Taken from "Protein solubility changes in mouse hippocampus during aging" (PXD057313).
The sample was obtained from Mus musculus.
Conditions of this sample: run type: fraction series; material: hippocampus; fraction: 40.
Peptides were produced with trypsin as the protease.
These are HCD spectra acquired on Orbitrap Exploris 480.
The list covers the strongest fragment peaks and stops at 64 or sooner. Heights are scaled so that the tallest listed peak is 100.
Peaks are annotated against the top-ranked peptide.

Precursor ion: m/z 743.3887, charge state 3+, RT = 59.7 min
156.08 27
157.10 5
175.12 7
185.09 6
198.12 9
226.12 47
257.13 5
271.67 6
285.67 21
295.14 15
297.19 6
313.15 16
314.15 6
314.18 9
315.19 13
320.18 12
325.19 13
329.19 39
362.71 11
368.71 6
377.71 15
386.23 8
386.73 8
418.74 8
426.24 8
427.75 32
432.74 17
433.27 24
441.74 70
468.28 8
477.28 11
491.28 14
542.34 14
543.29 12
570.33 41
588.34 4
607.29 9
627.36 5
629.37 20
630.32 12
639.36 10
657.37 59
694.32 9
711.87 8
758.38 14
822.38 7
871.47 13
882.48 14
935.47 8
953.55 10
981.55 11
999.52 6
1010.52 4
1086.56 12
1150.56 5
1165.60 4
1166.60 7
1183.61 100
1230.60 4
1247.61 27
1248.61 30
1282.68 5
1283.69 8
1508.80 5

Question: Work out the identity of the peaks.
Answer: 175.12 is y1 +R | 607.29 is y5 | 694.32 is y6 +S | 822.38 is y7 +Q | 935.47 is y8 +L | 1150.56 is y10 +SQ | 1247.61 is y11 +P | 433.27 is b2 +(+304.21)-GA | 570.33 is b3 +H | 285.67 is b3^2+ | 657.37 is b4 +S | 329.19 is b4^2+ | 377.71 is b5^2+ +P | 882.48 is b6 +Q | 441.74 is b6^2+ | 981.55 is b7 +V | 491.28 is b7^2+ | 543.29 is y5-CH4SO | 295.14 is y5-H2O^2+ | 630.32 is y6-CH4SO | 758.38 is y7-CH4SO | 871.47 is y8-CH4SO | 999.52 is y9-CH4SO | 1086.56 is y10-CH4SO | 1183.61 is y11-CH4SO | 1282.68 is y12-CH4SO | 639.36 is b4-H2O | 320.18 is b4-H2O^2+ | 368.71 is b5-H2O^2+ | 432.74 is b6-H2O^2+ | 542.34 is a3 | 629.37 is a4 | 953.55 is a7 | 157.10 is internal-SP-CO | 185.09 is internal-SP | 198.12 is internal-PQ-CO | 226.12 is internal-PQ | 313.15 is internal-SPQ | 325.19 is internal-PQV | 426.24 is internal-PSQL | 1248.61 is y11 iso1

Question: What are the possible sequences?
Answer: (+304.21)-GAHSPQVPSQLQSPM(+15.99)TSR (0.99)